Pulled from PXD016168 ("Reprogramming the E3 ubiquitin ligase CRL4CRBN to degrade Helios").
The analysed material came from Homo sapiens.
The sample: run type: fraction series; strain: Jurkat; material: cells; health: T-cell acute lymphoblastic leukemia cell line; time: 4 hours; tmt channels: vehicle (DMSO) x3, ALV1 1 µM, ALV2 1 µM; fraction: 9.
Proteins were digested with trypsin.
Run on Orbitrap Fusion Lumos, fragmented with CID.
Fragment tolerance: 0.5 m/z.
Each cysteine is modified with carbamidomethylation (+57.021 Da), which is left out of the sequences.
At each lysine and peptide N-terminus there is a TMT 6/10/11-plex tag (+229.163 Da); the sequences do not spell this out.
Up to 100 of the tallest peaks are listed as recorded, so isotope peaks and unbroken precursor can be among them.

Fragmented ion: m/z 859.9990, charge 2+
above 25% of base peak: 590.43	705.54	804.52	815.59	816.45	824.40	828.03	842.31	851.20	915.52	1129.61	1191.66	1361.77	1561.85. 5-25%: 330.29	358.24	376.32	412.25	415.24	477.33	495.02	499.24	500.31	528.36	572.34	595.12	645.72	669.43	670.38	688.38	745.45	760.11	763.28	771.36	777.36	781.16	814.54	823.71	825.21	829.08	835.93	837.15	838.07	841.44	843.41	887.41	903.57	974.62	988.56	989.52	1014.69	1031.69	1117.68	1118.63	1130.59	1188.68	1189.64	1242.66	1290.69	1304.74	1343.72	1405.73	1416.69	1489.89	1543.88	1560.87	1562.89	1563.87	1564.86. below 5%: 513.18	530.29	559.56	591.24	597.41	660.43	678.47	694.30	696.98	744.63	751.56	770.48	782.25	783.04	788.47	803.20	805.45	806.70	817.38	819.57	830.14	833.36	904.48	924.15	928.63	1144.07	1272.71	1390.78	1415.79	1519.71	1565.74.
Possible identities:
* QGLCGAVVDLTK, 99%
Modified residues: only the fixed ones | Intensity explained: 48% | Bond coverage: 11 of 11 | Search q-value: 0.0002 | Protein: DNA repair and recombination protein RAD54B (RAD54B, Q9Y620) | Organism: Homo sapiens | Observed mass: 1717.983 Da
Fragment matches: 330.29 -> a1; 358.24 -> b1; 376.32 -> y1; 415.24 -> b2; 477.33 -> y2; 500.31 -> a3; 528.36 -> b3; 572.34 -> y3-H2O; 590.43 -> y3; 591.24 -> y3 iso1; 660.43 -> a4; 688.38 -> b4; 705.54 -> y4; 745.45 -> b5; 788.47 -> a6; 804.52 -> y5; 805.45 -> y5 iso1; 816.45 -> b6; 817.38 -> b6 iso1; 851.20 -> precursor-H2O²⁺; 903.57 -> y6; 904.48 -> y6 iso1; 915.52 -> b7; 974.62 -> y7; 1014.69 -> b8 or y8-NH3; 1031.69 -> y8; 1129.61 -> b9; 1130.59 -> b9 iso1; 1191.66 -> y9; 1242.66 -> b10; 1304.74 -> y10; 1343.72 -> b11; 1361.77 -> y11